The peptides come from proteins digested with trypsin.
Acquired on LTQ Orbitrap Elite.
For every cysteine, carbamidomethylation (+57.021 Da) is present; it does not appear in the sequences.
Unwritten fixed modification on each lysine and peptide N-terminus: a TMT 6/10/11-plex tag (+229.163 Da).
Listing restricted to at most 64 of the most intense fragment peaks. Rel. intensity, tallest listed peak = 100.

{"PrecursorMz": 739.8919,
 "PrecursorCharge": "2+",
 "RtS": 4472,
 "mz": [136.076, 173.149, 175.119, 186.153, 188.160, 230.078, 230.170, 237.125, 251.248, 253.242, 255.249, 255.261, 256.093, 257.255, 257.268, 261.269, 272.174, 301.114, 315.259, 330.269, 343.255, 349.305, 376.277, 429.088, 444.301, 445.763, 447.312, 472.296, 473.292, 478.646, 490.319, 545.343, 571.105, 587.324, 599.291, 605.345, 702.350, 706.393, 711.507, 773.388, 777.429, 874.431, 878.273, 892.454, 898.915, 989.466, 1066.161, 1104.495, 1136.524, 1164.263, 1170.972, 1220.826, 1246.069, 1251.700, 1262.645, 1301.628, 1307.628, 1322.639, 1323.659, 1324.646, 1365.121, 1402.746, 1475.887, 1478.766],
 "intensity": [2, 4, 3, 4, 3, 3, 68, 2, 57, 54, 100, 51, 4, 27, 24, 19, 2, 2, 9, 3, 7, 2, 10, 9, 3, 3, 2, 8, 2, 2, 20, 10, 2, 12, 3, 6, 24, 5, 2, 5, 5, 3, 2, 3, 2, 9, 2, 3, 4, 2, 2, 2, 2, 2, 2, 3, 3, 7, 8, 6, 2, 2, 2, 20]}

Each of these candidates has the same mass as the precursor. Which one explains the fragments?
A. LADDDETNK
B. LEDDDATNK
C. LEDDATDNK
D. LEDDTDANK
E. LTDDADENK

Candidate C.

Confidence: confident
What each peak is: 230.170 (cleaved tag) | 702.350 (b4) | 1478.766 (precursor) | 490.319 (y2) | 587.324 (b3) | 376.277 (y1) | 315.259 (a1) | 989.466 (b7) | 472.296 (b2) | 343.255 (b1) | 605.345 (y3) | 777.429 (y5) | 706.393 (y4) | 773.388 (b5) | 1136.524 (y8) | 444.301 (a2) | 874.431 (b6) | 892.454 (y6) | 473.292 (y2-NH3)